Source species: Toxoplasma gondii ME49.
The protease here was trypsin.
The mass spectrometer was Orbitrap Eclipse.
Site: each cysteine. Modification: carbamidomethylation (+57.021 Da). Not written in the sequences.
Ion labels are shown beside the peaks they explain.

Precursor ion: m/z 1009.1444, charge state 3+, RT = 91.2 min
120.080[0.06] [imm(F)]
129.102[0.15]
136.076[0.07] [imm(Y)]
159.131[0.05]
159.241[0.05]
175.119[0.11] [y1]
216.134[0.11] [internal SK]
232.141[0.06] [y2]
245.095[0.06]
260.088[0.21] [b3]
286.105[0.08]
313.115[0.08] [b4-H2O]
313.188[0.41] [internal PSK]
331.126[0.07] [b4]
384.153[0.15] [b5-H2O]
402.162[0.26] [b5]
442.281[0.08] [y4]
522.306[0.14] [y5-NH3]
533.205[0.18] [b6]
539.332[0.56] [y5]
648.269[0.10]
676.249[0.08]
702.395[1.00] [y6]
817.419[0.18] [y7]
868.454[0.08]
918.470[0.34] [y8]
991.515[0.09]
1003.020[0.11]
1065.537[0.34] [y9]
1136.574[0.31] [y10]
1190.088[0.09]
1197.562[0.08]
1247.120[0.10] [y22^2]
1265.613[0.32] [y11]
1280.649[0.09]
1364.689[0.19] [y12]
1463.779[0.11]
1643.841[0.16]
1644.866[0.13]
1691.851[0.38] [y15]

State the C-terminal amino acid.
R, arginine.

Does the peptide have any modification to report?
Yes. To report: oxidation on M9.

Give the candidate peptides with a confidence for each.
SGDAAMVNM[+15.9949]EPSKPMVVEAFTDYPPLGR
Chance of being right: 0.95

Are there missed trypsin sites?
No missed cleavages.

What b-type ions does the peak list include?
b3, b4, b5 and b6.

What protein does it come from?
Elongation factor 1-alpha (TGME49_286420, A0A125YKL3), residues 382 to 409.

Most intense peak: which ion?
The peak at m/z 702.395 belongs to y6, i.e. the last 6 residues (YPPLGR), charge 1+.